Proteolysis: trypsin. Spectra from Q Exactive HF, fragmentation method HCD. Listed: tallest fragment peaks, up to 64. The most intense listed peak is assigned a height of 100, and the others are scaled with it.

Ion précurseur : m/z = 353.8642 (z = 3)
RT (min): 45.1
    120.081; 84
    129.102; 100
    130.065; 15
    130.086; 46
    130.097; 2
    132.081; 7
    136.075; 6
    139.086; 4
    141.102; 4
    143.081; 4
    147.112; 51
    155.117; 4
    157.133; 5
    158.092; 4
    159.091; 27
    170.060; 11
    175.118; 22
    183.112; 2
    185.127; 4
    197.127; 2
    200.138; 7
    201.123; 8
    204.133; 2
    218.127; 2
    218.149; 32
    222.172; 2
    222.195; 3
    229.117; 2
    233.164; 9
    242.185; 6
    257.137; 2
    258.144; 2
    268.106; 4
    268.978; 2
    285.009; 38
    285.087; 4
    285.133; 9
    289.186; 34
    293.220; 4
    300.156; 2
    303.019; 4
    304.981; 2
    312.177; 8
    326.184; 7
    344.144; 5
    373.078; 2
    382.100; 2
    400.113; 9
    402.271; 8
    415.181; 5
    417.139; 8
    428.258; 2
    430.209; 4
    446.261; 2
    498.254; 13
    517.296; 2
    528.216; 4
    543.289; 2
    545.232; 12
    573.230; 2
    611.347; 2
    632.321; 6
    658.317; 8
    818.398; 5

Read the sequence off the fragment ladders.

With m/z 353.8642 and charge 3+, the precursor has a neutral mass of 1058.571 Da.

y ions: C-terminus first, starting mass water plus a proton (19.018):
y1 147.112: +128.094 = K
y2 218.149: +71.037 = A
y3 289.186: +71.037 = A
y4 402.271: +113.085 = L/I
y5 517.296: +115.025 = D
y6 632.321: +115.025 = D
y7 818.398: +186.077 = W
Remaining mass between the last y ion and MH+: 241.18 = a gap, perhaps K + L/I

The b series is read from the N-terminus and starts from a proton (1.007):
b2 242.185: +241.178 = a gap, perhaps K + L/I
b3 428.258: +186.073 = W
b4 543.289: +115.031 = D
b5 658.317: +115.028 = D

Sequence with mass gaps: [gap 241.178]WDDLAAK. Leu and Ile weigh the same, so both are written L.

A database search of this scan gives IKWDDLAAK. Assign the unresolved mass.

The gap of 241.178 is IK, calculated 241.179.
Calculated mass 1058.576 Da; observed 1058.571 Da.

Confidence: almost certain, 99%
Identified fragments: 147.11 [y1], 218.15 [y2], 289.19 [y3], 402.27 [y4], 517.30 [y5], 632.32 [y6], 818.40 [y7], 242.19 [b2], 428.26 [b3], 543.29 [b4], 658.32 [b5], 129.10 [y1-H2O], 130.09 [y1-NH3], 200.14 [y2-H2O], 201.12 [y2-NH3], 300.16 [int(DLA)], 344.14 [int(DDL)], 415.18 [int(DDLA)], 417.14 [int(WDD)], 430.21 [int(KWD)], 545.23 [int(KWDD)], 159.09 [Imm-W]